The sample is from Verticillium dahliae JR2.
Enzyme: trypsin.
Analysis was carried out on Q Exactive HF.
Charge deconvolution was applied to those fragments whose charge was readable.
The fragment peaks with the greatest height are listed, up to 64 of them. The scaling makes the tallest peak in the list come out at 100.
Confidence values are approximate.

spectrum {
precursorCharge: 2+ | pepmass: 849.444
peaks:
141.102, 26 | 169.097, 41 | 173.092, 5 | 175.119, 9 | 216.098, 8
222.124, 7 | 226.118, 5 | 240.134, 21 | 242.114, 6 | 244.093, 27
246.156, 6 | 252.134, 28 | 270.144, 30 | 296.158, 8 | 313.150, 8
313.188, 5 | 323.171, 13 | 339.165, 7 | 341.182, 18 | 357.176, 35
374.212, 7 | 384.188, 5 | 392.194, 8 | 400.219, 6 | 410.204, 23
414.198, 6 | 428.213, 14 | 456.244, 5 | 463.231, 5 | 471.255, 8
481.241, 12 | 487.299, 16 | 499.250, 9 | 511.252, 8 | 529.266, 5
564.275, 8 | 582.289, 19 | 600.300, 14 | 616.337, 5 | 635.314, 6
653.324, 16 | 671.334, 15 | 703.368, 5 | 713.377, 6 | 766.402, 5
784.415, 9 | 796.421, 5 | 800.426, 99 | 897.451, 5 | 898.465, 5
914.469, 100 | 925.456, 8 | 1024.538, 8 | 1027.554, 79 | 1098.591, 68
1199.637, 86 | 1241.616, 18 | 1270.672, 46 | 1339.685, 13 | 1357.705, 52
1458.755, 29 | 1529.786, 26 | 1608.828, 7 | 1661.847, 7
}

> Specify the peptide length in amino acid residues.
It has 17 residues.

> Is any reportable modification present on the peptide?
No modification to report.

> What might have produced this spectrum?
APATSATAINPSELQAR
How sure: high, 99%

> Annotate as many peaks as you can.
175.119: y1+, 246.156: y2+, 374.212: y3+, 487.299: y4+, 616.337: y5+, 703.368: y6+, 800.426: y7+, 914.469: y8+, 1027.554: y9+, 1098.591: y10+, 1199.637: y11+, 1270.672: y12+, 1357.705: y13+, 1458.755: y14+, 1529.786: y15+, 169.097: b2+, 240.134: b3+, 341.182: b4+, 428.213: b5+, 499.250: b6+, 600.300: b7+, 671.334: b8+, 784.415: b9+, 898.465: b10+, 897.451: y8-NH3+, 1339.685: y13-H2O+, 1608.828: y16-H2O+, 222.124: b3-H2O+, 323.171: b4-H2O+, 410.204: b5-H2O+, 481.241: b6-H2O+, 582.289: b7-H2O+, 653.324: b8-H2O+, 766.402: b9-H2O+, 141.102: a2+, 313.188: a4+, 400.219: a5+, 471.255: a6+, 173.092: int AT, 252.134: int PAT-H2O, 270.144: int PAT, 357.176: int PATS

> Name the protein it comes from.
Ribosome-associated complex subunit SSZ1 (VDGE_00314, A0A444RX74), residues 375 to 391 (shared; other genes: 1).

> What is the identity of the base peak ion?
m/z 914.469 is assigned as y8+, that is, the last 8 residues (NPSELQAR), charge 1+.